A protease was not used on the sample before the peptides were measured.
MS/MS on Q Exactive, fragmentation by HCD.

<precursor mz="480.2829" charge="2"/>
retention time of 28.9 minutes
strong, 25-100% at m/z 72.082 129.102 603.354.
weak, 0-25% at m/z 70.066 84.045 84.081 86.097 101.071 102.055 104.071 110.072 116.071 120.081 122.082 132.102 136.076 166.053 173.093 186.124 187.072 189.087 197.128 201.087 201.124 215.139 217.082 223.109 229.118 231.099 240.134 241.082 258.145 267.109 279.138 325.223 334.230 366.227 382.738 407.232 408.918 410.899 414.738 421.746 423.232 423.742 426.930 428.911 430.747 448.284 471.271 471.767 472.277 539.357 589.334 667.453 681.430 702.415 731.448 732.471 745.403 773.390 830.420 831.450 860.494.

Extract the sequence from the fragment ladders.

The precursor at m/z 480.2829 with charge 2+ has a neutral mass of 958.551 Da.

y fragments, read from the C-terminus, starting with one water and one proton (19.018):
y1 132.102: +113.084 = L/I
y2 279.138: +147.036 = M(+15.99)
y3 407.232: +128.094 = K
y5 603.354: +196.122 = a gap, perhaps P + V
y6 731.448: +128.094 = K
y7 860.494: +129.046 = E
The whole peptide (MH+) lies 99.06 above the last y ion, matching V

Reading the b ions from the N-terminus, with a proton (1.007) as the start:
b2 229.118: +228.111 = a gap, perhaps D + L/I, or E + V, or M + P
b? 681.430: +452.312 = a gap of unknown composition
Difference between MH+ less water and the last b ion: 260.12 = a gap, perhaps L/I + M(+15.99), or P + Y

Together the steps give VEK<gap 196.122>KM(ox)L, with each open stretch written as its mass. Mass does not tell L from I, so L stands for either.

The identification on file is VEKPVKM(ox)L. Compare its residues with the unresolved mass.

196.122 Da is PV, whose residues add up to 196.121.
The whole peptide comes to 958.552 Da, against 958.551 measured.

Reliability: 99%
Peak labels:
132.102,y1
279.138,y2
407.232,y3
603.354,y5
731.448,y6
366.227,y6^2
860.494,y7
430.747,y7^2
229.118,b2
681.430,b6
414.738,b7^2
215.139,y2-CH4SO
539.357,y5-CH4SO
667.453,y6-CH4SO
334.230,y6-CH4SO^2
421.746,y7-H2O^2
201.124,a2
448.284,parent-CH4SO^2
471.767,parent-NH3^2
325.223,internal KPV
70.066,imm(P)
72.082,imm(V)
84.045,imm(E-H2O)
84.081,imm(K-NH3)
86.097,imm(L/I)
102.055,imm(E)